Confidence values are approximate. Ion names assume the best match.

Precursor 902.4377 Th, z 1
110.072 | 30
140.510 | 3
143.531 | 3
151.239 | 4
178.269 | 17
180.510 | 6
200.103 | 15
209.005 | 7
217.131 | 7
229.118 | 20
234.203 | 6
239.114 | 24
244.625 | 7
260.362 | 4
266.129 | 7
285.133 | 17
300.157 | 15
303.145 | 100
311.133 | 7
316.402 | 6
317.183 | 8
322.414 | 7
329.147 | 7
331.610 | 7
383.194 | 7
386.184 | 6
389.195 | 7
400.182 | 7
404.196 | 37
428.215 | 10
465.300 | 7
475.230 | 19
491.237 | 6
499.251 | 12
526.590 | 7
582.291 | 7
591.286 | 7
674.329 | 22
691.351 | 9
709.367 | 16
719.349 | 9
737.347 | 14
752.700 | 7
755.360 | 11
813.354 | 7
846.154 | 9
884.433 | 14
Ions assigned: 303.145 y2+, 404.196 y3+, 475.230 y4+, 674.329 y6+, 229.118 b2+, 300.157 b3+, 428.215 b4+, 499.251 b5+, 737.347 b7+, 285.133 y2-H2O+, 386.184 y3-H2O+, 582.291 b6-H2O+, 719.349 b7-H2O+, 709.367 a7+, 884.433 p-H2O+, 200.103 int(AQ), 239.114 int(TH), 311.133 int(EAQ-H2O), 329.147 int(EAQ), 400.182 int(EAQA), 110.072 immonium H
Top hit: VEAQATHF
Confidence: near certain
Not ruled out: none found
Theoretical neutral mass: 901.4294 Da | Bonds covered: 6 of 7 | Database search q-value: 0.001 | From protein: Arf-GAP with coiled-coil, ANK repeat and PH domain-containing protein 1 (ACAP1, Q15027) | Residues: 196-203 | Organism: Homo sapiens | Measured neutral mass: 901.430 Da

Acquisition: Species: Homo sapiens. Experimental condition: clinical group: acute myeloid leukemia; extract: HLA-bound peptides (immunoprecipitation). The peptides went into the measurement without being digested by a protease. Fragmentation = HCD.